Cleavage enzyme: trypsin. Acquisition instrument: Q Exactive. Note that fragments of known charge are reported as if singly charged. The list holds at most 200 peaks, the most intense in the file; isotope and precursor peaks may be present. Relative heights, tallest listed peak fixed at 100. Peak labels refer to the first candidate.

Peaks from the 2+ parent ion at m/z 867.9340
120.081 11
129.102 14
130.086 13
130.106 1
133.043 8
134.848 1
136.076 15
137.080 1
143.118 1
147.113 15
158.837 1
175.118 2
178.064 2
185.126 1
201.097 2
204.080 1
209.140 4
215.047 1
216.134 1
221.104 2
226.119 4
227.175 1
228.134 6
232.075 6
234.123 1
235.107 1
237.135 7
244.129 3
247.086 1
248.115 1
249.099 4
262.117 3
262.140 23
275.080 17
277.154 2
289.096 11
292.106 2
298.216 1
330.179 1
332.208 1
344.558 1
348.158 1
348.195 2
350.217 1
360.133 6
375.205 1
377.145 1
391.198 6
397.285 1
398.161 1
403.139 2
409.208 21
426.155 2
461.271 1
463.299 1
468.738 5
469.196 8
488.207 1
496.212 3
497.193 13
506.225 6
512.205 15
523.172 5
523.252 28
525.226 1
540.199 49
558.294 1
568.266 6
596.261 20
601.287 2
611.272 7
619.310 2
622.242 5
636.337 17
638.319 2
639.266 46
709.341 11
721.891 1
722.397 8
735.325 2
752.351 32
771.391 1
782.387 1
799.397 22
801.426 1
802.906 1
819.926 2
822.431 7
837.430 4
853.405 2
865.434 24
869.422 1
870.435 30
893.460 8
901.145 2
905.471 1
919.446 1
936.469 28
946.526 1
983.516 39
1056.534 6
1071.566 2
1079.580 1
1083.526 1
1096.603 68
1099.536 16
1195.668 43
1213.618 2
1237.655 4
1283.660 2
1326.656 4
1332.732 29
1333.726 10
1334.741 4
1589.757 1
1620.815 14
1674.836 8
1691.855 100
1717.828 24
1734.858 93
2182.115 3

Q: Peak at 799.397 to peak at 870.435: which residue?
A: A residue mass of 71.037, that of alanine (A), matches the observed gap of 71.038.

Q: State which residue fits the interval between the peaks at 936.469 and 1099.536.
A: Peak-to-peak difference 163.067; matches tyrosine (Y), residue mass 163.063.

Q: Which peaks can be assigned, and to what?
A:
147.11	y1
262.14	y2
409.21	y3
523.25	y4
636.34	y5
799.40	y6
870.44	y7
983.52	y8
1096.60	y9
1195.67	y10
1332.73	y11
1620.82	y13
275.08	b2
403.14	b3
540.20	b4
639.27	b5
752.35	b6
865.43	b7
936.47	b8
468.74	b8^2
1099.54	b9
1326.66	b11
129.10	y1-H2O
130.09	y1-NH3
244.13	y2-H2O
391.20	y3-H2O
506.23	y4-NH3
619.31	y5-NH3
853.41	y7-NH3
1079.58	y9-NH3
721.89	y12-H2O^2
523.17	b4-NH3
622.24	b5-NH3
735.33	b6-NH3
919.45	b8-NH3
247.09	a2
512.21	a4
611.27	a5
1734.86	precursor
209.14	internal-HV-CO
227.18	internal-IL
228.13	internal-LN
234.12	internal-NF-CO
235.11	internal-AY
237.14	internal-HV
262.12	internal-NF
277.15	internal-YL
289.10	internal-C[Carbamidomethyl]Q
350.22	internal-HVI
375.21	internal-LNF
377.15	internal-NFD
426.16	internal-C[Carbamidomethyl]QH
525.23	internal-C[Carbamidomethyl]QHV
120.08	imm(F)
133.04	imm(C(cam))
136.08	imm(Y)
130.11	y1-H2O 13C
137.08	imm(Y) 13C
1333.73	y11 13C
1334.74	y11 13C2

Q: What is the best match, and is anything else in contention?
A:
1. [Carbamyl]-AC[Carbamidomethyl]QHVILAYLNFDK	very likely

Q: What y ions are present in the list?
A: y1, y2, y3, y4, y5, y6, y7, y8, y9, y10, y11 and y13.

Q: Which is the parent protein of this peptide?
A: Vitellogenin (NEMVEDRAFT_v1g205229, A7S177), residues 577 to 590.

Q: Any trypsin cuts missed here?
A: Count: 0.